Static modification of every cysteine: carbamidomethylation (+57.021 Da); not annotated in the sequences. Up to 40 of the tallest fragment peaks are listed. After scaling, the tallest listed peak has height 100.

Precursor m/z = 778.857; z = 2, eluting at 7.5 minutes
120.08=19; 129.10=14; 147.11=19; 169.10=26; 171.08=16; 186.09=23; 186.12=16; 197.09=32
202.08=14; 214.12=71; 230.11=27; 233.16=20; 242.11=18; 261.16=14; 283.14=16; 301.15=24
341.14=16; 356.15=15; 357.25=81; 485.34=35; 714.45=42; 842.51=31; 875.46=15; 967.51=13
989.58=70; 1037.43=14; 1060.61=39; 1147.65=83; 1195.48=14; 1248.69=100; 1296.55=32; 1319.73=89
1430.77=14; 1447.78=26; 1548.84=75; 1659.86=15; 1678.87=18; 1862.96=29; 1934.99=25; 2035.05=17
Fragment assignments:
147.11: y1 +K
1037.43: y8
1296.55: y11 +TSA
261.16: b2 +LF
129.10: y1-H2O
233.16: a2
120.08: imm(F)
Leading candidate: LFTSAEETFSHCK (prob. 90%)
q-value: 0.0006

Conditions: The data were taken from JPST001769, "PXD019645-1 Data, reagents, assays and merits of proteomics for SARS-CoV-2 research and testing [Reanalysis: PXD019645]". Digestion of the proteins employed trypsin. What were the spectra measured on? Orbitrap Fusion Lumos.